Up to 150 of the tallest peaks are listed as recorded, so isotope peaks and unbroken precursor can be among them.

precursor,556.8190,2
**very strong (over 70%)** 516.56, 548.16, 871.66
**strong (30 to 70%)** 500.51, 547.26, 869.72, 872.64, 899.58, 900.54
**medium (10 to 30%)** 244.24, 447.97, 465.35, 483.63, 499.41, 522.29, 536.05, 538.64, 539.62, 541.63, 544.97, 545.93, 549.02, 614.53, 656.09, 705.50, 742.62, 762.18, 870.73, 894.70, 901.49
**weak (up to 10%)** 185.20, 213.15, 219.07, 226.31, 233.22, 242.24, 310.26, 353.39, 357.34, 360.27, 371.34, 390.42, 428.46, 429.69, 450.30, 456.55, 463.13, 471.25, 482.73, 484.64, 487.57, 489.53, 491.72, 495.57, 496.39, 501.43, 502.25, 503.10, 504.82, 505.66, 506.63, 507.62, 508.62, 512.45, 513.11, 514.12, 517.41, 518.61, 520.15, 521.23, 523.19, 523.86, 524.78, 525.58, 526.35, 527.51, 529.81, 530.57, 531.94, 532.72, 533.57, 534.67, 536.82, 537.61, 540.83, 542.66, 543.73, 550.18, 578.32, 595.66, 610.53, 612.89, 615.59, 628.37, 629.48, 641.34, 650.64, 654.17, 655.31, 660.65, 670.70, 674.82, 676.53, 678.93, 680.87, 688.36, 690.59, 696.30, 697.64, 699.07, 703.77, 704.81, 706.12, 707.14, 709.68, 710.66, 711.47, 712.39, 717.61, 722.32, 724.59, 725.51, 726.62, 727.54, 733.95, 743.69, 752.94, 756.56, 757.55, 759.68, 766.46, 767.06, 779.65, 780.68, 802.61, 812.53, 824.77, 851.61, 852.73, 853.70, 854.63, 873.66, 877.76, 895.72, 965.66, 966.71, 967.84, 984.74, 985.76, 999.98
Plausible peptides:
1) LKEQDAALPK: confident, 99%
Theoretical neutral mass: 1111.6237 Da; Precursor mass error: -0.2 ppm; Explained intensity: 33%; Neutral mass: 1111.623 Da; Order not fixed by the main ion series: Q4-A6
Assignments: 244.24 y2, 357.34 y3, 428.46 y4, 742.62 y7, 871.66 y8, 500.51 y9 2+, 756.56 b7, 869.72 b8, 966.71 b9, 724.59 y7-H2O, 353.39 b3-H2O, 851.61 b8-H2O, 499.41 b4 or y5, 614.53 y6 or b5, 548.16 precursor-H2O 2+, 743.69 y7 isotope, 757.55 b7 isotope, 870.73 b8 isotope, 872.64 y8 isotope, 967.84 b9 isotope

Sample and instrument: Origin (species): Selaginella moellendorffii. The sample: run type: fraction series; material: green tissue; extract: native protein extract, size exclusion chromatography; fraction: SEC fraction 23. Protease used: trypsin. The experiment used Orbitrap Fusion Lumos as its mass spectrometer. Fragment masses are of low resolution, good to about 0.5 m/z.